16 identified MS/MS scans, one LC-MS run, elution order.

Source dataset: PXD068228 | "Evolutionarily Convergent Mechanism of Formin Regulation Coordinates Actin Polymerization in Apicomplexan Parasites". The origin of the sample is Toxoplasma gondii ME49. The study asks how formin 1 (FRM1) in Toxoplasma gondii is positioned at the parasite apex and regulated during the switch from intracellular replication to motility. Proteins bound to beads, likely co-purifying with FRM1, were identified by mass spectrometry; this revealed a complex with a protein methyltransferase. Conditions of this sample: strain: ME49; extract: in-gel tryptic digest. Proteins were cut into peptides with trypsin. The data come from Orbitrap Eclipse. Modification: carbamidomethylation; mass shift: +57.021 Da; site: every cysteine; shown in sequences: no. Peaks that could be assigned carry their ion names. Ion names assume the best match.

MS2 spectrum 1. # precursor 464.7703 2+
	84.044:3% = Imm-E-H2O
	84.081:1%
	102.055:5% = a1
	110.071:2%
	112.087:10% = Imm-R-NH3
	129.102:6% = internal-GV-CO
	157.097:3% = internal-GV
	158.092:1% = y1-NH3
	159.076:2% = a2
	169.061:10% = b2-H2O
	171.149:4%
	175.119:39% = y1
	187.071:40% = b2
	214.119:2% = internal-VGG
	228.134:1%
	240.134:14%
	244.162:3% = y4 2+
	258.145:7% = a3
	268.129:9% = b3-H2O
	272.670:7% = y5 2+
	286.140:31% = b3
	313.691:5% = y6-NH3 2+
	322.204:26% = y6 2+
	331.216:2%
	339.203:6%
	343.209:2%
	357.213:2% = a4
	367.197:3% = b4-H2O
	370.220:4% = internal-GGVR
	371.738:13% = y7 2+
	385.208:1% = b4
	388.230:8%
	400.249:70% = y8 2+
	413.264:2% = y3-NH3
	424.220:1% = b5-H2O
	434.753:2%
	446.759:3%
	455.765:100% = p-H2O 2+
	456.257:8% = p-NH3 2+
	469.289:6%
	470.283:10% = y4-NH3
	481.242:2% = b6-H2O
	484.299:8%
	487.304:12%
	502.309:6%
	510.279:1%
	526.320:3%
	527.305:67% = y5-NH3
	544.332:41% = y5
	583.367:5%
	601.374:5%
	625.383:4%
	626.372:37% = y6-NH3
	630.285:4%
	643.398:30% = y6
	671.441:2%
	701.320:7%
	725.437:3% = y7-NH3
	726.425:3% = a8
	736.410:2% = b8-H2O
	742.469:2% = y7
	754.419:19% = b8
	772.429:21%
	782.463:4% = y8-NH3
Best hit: EGVVGGVRR
Est. probability: 99%
Alternative assignments: n/a
Likely co-fragmented peptide: AGVAGDDAPR (2+, m/z 464.73): 228.134 is b3, 343.209 is y3, 630.285 is y6, 701.320 is y7

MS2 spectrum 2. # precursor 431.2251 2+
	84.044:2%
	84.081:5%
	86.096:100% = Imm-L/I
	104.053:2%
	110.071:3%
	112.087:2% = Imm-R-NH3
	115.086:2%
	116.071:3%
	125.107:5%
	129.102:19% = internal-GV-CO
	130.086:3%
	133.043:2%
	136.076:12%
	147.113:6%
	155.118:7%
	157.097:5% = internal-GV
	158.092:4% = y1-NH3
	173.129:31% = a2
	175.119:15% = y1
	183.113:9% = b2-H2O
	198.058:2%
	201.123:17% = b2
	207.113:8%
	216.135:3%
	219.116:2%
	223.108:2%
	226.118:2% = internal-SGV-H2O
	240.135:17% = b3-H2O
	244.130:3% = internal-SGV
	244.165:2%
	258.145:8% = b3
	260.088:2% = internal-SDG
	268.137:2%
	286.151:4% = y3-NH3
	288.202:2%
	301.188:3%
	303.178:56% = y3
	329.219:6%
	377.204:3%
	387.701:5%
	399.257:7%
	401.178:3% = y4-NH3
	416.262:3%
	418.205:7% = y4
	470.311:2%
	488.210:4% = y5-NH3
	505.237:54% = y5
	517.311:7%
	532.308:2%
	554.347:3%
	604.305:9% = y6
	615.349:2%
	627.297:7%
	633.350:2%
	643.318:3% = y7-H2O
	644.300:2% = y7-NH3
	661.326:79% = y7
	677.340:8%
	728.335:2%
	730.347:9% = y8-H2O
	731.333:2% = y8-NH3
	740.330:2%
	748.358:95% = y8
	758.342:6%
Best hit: LSGVSDGAR
Est. probability: 99%
Alternative assignments: n/a

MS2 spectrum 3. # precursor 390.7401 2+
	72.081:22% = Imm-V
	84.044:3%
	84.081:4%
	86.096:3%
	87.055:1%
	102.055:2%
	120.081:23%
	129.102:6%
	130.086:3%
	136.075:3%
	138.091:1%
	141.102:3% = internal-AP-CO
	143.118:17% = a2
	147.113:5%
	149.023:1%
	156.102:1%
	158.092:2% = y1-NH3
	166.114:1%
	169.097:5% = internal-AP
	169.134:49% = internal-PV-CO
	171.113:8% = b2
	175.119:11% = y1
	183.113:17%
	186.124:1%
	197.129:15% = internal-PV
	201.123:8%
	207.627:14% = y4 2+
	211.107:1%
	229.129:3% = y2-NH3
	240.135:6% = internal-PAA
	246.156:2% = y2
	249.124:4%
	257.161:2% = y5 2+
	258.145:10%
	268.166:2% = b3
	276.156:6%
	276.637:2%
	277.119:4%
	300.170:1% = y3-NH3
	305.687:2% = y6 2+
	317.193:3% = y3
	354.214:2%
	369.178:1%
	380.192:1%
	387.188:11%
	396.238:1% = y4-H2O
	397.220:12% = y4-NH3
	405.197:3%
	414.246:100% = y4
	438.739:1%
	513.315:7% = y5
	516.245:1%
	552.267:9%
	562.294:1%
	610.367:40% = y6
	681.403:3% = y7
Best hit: VAPVPAAR
Est. probability: 99%
Alternative assignments: n/a

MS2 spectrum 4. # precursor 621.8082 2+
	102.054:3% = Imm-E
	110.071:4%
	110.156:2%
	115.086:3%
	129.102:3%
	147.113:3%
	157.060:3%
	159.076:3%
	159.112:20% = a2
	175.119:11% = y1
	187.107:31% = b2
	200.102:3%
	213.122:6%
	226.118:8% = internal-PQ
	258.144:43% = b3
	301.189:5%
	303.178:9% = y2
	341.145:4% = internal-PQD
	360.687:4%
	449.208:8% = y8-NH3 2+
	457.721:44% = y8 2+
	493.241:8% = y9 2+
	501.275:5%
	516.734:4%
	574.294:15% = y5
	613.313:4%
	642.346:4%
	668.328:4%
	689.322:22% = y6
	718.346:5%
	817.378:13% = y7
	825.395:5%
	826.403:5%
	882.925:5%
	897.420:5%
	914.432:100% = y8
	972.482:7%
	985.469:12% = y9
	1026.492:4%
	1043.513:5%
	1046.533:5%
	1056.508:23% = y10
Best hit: SVAAPQDAAEQR
Est. probability: 99%
Alternative assignments: n/a

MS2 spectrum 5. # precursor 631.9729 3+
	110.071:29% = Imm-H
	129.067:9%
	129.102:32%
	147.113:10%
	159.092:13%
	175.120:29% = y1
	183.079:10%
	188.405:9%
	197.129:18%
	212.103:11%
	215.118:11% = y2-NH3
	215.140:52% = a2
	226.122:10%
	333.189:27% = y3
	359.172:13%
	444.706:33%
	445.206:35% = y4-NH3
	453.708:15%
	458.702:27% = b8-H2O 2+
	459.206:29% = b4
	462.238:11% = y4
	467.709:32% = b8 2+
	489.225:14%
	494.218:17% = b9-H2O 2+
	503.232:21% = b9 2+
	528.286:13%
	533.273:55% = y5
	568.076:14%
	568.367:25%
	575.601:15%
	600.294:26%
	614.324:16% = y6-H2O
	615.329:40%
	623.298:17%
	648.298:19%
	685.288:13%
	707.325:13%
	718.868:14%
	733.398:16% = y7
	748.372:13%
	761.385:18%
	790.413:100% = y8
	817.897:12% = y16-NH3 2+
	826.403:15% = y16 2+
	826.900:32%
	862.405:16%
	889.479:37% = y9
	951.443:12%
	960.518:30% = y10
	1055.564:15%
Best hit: EITDHNSHAVGTVAETGR
Est. probability: 99%
Alternative assignments: n/a

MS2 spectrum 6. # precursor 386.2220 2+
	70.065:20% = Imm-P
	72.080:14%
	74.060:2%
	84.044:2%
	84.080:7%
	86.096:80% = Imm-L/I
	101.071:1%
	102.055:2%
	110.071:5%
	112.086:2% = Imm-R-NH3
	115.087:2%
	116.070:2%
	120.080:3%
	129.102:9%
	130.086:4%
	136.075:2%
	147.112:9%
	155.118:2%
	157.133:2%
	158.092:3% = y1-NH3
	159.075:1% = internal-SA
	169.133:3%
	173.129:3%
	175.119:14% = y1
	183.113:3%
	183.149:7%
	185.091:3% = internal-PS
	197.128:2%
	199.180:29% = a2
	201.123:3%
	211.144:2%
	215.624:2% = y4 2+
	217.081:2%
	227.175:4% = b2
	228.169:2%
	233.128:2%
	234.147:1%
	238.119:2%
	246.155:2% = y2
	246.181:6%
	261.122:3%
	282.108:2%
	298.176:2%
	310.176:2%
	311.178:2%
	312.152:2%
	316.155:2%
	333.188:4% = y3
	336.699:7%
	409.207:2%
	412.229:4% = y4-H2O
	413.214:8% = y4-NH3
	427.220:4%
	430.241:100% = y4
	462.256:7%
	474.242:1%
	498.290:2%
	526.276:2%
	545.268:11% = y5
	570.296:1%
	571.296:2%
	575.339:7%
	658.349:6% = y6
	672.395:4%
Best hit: LLDPSAR
Est. probability: 99%
Alternative assignments: n/a

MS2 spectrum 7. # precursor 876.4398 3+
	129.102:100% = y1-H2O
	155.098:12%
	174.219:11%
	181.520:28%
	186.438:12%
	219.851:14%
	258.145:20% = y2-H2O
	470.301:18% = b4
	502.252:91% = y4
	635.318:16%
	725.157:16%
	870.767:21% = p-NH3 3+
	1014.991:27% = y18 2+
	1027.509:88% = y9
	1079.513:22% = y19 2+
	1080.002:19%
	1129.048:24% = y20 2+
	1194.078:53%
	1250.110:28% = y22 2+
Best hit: KLEVETAEEEGEKKPQQTAPEEK
Est. probability: 90%
Alternative assignments: n/a

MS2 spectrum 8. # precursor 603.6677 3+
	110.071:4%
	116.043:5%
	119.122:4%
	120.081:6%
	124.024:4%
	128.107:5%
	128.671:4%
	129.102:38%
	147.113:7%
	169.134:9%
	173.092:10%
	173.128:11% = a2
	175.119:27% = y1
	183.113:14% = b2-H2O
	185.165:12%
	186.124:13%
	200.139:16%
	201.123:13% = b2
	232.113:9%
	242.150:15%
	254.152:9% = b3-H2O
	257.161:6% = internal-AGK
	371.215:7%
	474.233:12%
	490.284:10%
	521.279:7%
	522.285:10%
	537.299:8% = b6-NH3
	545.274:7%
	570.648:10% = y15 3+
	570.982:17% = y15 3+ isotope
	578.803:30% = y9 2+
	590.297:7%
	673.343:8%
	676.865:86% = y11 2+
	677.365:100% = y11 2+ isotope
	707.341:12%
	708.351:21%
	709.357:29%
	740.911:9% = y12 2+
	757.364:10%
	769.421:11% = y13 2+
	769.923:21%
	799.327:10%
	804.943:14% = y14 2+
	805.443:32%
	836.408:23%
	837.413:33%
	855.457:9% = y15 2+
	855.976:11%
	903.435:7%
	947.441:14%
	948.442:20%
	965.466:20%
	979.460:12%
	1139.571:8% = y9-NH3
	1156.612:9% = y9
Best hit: VTAGKPVPIVEEEERR
Est. probability: 90%
Alternative assignments: n/a

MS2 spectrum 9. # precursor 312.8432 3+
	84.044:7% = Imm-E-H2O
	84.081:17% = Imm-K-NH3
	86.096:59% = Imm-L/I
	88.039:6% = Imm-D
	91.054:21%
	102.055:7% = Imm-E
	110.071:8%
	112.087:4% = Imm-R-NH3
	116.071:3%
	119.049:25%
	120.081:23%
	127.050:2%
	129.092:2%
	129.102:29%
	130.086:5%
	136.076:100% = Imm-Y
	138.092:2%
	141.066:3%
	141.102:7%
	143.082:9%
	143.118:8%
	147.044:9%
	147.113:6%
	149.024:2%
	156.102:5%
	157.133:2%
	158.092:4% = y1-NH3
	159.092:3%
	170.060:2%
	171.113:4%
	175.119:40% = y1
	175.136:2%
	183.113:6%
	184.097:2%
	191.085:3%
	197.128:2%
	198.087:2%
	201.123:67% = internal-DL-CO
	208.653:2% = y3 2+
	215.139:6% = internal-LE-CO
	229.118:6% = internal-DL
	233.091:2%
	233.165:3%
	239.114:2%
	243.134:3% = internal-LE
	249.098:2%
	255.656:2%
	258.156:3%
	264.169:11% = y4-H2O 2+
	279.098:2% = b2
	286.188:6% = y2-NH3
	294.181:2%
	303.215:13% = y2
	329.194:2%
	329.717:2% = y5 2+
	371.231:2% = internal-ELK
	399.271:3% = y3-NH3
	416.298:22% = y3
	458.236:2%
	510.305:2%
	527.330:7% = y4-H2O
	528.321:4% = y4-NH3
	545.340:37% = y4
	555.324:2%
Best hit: YDLELKR
Est. probability: 99%
Alternative assignments: n/a

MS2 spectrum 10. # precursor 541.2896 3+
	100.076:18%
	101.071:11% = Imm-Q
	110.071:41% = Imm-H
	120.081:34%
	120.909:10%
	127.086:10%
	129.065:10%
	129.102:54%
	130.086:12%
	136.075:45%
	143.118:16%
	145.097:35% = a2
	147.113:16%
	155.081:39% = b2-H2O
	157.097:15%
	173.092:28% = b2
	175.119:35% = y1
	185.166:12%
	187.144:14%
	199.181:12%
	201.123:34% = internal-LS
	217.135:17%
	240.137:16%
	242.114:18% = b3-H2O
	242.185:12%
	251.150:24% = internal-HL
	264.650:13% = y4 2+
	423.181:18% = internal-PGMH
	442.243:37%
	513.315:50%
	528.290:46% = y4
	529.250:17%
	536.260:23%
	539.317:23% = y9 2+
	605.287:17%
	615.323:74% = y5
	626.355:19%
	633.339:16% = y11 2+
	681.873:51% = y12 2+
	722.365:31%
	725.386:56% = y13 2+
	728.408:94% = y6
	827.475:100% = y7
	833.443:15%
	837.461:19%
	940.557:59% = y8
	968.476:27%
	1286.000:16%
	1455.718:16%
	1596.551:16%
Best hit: ATSPGMHLVLSPQQR
Est. probability: 99%
Alternative assignments: n/a

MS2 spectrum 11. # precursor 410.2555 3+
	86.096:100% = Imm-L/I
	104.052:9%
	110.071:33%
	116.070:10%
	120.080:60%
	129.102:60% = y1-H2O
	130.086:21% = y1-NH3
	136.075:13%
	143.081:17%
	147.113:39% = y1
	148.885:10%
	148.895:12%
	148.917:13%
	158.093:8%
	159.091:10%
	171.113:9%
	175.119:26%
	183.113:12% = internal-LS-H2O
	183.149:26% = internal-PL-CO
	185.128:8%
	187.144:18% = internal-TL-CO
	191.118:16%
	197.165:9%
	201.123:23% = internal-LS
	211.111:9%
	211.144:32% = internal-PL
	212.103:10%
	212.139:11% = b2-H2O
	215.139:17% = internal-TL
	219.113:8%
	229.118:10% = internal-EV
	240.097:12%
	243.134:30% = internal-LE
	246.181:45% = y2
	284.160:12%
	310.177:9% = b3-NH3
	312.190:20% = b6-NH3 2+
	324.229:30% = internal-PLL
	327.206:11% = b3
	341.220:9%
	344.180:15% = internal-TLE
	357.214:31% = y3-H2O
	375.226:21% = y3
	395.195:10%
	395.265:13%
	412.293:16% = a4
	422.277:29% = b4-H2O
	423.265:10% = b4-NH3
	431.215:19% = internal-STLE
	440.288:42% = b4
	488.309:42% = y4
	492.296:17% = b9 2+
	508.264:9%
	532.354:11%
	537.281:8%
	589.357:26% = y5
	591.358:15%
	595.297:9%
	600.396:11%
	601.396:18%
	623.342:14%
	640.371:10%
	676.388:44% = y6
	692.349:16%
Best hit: KTPLLSTLEVK
Est. probability: 99%
Alternative assignments: n/a

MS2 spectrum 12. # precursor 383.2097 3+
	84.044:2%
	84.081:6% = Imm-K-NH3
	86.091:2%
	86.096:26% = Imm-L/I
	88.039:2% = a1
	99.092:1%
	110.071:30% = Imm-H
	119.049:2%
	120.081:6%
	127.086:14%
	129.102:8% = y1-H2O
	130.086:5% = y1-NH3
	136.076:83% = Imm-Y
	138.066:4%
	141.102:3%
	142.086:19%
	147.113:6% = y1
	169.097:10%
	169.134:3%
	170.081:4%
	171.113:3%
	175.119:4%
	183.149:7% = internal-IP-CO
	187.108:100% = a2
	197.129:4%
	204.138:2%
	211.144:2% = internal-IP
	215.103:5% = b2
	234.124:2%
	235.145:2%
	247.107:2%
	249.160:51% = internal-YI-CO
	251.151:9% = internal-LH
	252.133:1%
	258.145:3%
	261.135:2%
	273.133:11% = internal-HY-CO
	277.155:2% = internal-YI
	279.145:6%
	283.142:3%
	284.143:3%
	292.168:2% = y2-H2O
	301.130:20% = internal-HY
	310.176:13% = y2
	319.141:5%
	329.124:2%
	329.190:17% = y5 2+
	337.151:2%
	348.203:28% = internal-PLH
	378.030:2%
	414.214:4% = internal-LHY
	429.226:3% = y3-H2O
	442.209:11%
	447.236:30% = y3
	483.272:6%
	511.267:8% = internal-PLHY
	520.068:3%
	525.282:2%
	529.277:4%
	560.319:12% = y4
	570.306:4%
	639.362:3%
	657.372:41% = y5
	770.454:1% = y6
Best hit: DVYIPLHYK
Est. probability: 99%
Alternative assignments: n/a

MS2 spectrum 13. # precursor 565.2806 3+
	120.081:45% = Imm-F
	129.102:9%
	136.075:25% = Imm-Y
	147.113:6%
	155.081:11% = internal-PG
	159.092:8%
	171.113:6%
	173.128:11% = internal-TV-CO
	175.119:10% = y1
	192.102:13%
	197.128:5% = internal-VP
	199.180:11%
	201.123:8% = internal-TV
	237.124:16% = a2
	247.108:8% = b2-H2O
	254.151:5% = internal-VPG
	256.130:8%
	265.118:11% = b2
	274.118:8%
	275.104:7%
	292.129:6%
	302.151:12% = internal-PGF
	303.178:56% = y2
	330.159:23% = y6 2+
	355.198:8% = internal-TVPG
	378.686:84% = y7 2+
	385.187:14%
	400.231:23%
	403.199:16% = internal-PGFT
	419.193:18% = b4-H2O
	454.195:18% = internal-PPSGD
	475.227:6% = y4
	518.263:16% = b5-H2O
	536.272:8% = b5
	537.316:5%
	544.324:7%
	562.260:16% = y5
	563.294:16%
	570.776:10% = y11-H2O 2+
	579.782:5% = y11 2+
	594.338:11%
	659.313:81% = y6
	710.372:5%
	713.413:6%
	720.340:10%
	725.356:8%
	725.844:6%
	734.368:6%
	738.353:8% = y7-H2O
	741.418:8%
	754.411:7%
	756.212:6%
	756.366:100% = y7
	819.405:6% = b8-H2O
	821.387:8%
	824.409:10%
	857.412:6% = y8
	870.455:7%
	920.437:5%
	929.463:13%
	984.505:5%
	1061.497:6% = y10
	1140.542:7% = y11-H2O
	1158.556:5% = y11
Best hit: YTATVPGFTPPSGDQR
Est. probability: 99%
Alternative assignments: n/a

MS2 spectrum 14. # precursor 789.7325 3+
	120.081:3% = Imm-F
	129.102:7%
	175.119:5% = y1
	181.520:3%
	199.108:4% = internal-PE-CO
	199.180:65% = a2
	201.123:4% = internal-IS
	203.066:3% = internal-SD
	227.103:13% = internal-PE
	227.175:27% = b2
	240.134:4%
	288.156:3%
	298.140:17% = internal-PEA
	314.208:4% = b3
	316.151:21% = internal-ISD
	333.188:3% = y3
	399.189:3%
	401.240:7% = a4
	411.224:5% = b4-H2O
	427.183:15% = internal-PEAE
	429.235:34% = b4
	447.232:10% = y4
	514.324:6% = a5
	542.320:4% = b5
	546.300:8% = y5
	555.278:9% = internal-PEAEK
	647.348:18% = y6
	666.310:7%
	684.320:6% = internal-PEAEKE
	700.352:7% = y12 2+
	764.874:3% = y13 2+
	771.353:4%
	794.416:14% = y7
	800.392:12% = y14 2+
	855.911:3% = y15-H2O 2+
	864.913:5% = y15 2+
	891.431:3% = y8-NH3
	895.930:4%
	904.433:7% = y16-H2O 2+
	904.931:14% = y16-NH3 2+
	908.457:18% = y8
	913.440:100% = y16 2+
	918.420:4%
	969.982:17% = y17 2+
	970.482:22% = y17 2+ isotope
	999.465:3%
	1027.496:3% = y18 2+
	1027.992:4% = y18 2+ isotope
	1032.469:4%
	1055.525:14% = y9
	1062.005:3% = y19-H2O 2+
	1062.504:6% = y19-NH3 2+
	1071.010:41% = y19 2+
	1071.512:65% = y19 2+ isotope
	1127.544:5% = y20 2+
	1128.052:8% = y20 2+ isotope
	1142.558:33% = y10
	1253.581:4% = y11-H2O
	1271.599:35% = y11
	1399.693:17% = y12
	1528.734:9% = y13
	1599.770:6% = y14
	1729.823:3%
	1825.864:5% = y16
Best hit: IISDIPEAEKESFNFTVNSAR
Est. probability: 99%
Alternative assignments: n/a

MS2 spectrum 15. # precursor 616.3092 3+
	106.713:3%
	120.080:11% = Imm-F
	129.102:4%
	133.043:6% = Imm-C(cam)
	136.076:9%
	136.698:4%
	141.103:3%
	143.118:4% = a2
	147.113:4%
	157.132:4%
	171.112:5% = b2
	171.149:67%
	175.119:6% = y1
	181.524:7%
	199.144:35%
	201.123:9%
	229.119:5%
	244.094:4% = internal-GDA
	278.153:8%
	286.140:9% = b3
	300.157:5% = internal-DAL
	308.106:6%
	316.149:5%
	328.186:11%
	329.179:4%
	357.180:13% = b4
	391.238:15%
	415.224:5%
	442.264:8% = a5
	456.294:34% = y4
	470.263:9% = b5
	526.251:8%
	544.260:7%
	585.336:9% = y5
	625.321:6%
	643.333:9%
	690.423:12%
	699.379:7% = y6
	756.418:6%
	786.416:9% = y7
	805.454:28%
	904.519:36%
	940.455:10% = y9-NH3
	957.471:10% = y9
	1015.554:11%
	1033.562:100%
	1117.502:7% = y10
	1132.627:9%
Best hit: LGDALLFCGNSNEPLAR
Est. probability: 99%
Alternative assignments: n/a
Likely co-fragmented peptide: VVEVDSLVLMK (2+, m/z 616.35): 147.113 is y1, 199.144 is b2, 278.153 is y2, 328.186 is b3, 391.238 is y3, 690.423 is y6, 805.454 is y7, 904.519 is y8, 1033.562 is y9, 1132.627 is y10

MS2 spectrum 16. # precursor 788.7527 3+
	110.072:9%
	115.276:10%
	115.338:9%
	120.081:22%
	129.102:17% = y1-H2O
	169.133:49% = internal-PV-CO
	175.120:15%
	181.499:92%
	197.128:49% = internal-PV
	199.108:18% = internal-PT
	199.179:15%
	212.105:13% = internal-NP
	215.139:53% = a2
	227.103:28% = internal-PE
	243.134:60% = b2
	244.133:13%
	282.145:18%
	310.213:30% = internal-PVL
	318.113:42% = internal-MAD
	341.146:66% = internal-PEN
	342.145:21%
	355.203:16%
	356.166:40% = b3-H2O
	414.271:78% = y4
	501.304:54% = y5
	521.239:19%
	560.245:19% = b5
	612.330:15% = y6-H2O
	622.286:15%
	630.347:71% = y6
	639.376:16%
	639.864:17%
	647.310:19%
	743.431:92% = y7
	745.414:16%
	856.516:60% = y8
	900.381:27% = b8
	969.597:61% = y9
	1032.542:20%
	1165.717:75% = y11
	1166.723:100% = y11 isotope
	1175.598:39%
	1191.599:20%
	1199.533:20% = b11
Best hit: ELMADPENPTTPVLILESPGLK
Est. probability: 90%
Alternative assignments: n/a